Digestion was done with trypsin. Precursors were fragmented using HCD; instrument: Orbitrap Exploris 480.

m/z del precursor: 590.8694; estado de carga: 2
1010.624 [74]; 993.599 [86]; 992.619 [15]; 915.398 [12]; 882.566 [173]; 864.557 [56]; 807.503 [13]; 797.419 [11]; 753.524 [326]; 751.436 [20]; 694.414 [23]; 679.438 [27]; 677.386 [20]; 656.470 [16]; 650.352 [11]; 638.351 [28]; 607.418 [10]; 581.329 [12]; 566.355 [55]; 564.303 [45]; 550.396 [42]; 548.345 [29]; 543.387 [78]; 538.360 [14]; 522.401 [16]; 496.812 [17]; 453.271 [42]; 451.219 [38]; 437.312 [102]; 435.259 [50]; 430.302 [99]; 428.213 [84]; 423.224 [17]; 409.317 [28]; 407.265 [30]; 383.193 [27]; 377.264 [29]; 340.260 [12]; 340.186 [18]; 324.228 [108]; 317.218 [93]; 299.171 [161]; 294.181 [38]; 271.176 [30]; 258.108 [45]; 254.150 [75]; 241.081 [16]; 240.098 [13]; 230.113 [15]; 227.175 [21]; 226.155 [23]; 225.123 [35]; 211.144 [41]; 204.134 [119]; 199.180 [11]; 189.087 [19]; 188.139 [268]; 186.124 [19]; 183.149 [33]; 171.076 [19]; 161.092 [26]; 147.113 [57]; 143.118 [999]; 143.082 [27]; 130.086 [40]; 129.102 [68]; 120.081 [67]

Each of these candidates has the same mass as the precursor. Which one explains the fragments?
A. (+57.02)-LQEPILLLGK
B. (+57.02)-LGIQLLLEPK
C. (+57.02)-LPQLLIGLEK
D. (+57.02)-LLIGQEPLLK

Choice A ((+57.02)-LQEPILLLGK). Tally of matched b and y ions: 14 for A, 2 for B, 2 for C and 2 for D.

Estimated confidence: 85%
Peak labels: 129.102 (y1-H2O) | 130.086 (y1-NH3) | 143.118 (a1) | 147.113 (y1) | 183.149 (internal PI-CO) | 186.124 (y2-H2O) | 199.180 (internal IL-CO) | 204.134 (y2) | 211.144 (internal PI) | 227.175 (internal IL) | 230.113 (internal QE-CO) | 240.098 (internal QE-H2O) | 258.108 (internal QE) | 271.176 (a2) | 299.171 (b2) | 317.218 (y3) | 324.228 (internal PIL) | 340.186 (internal EPI) | 340.260 (internal ILL) | 377.264 (y7^2) | 428.213 (b3) | 430.302 (y4) | 437.312 (internal PILL) | 453.271 (internal EPIL) | 496.812 (y9-H2O^2) | 543.387 (y5) | 550.396 (internal PILLL) | 607.418 (internal PILLLG) | 638.351 (b5) | 656.470 (y6) | 751.436 (b6) | 753.524 (y7) | 864.557 (y8-H2O) | 882.566 (y8) | 992.619 (y9-H2O) | 993.599 (y9-NH3) | 1010.624 (y9)